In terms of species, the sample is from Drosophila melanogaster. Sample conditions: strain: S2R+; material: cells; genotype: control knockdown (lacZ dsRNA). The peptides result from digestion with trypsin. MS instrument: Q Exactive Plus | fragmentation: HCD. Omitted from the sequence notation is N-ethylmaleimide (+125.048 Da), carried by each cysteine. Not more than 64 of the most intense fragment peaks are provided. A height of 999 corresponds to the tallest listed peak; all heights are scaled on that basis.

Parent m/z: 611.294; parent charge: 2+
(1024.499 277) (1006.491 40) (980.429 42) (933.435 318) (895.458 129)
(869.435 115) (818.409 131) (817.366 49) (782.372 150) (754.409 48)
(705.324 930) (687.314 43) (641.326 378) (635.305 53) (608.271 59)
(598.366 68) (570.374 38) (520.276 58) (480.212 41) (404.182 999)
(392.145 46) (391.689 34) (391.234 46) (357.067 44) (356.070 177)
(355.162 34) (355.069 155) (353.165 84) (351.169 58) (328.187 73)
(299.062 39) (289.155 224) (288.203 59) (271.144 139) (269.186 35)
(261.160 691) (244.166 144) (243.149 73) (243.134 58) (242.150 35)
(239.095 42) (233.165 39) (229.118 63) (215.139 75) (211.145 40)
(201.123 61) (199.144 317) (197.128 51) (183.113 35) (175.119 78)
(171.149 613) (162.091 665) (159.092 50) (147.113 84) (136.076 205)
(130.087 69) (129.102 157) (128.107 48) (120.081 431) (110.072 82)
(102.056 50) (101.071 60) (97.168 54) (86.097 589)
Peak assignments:
- imm. L/I, 86.10
- imm. E, 102.06
- imm. F, 120.08
- y1-H2O, 129.10
- y1-NH3, 130.09
- y1, 147.11
- a1, 162.09
- int DL-CO, 201.12
- int LP, 211.15
- int DL, 229.12
- a2, 261.16
- b2-H2O, 271.14
- b2, 289.16
- int VDL, 328.19
- y3, 351.17
- y7(2+), 353.17
- int PGAE, 355.16
- b3, 404.18
- y4, 480.21
- y6, 608.27
- y7-CH4SO, 641.33
- y7-H2O, 687.31
- y7, 705.32
- y8-CH4SO, 754.41
- y8, 818.41
- y9-CH4SO, 869.44
- y9, 933.44
Candidate sequences:
1. (ac)-FVDLPGAEM(ox)GK (85%)
2. something unlisted (15%)
PTMs: acetylation on the N-terminus and oxidation on M9
Molecular formula: C54H84N12O18S
Matched intensity: 65%
From protein: Bifunctional glutamate/proline--tRNA ligase (GluProRS, P28668)
Position in protein: 193-203
Species: Drosophila melanogaster
Measured neutral mass: 1220.573 Da
Residues the ladder does not order: F1-V2, G6-A7, M9-G10